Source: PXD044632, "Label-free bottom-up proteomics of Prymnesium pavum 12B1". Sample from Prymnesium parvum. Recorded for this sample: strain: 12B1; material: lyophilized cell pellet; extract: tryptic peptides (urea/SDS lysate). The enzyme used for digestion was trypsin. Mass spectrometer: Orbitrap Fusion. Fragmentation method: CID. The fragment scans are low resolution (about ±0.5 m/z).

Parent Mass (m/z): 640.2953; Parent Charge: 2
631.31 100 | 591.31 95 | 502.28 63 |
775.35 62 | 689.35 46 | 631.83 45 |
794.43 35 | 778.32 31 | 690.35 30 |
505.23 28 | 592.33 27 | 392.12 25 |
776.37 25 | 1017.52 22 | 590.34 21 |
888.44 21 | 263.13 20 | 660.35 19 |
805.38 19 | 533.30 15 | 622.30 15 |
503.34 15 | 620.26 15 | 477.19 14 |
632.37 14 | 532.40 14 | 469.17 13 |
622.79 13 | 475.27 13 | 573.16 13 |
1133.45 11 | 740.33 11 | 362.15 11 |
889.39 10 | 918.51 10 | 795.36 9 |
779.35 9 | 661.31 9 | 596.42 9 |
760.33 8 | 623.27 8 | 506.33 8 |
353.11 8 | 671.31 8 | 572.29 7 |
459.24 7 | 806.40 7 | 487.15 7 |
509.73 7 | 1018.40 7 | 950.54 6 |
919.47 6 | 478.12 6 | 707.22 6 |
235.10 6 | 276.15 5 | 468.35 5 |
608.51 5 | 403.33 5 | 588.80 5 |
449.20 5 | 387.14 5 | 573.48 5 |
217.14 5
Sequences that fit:
1. VDM[+15.9949]LDVPAM[+15.9949]EK 99%
Theoretical neutral mass: 1278.5836 Da
Bonds covered: 7 of 10
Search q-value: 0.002
Taxon: Prymnesium parvum
Order not fixed by the main ion series: V1-D2, P7-M9
What each peak is: 276.15 y2, 591.31 y5, 690.35 y6, 805.38 y7, 403.33 y7^2, 918.51 y8, 533.30 y9^2, 362.15 b3, 475.27 b4, 590.34 b5, 689.35 b6, 1133.45 b10, 477.19 y4-17, 572.29 b5-18, 671.31 b6-18, 631.31 p-18^2, 478.12 y4-17 13C, 592.33 y5 13C, 806.40 y7 13C, 919.47 y8 13C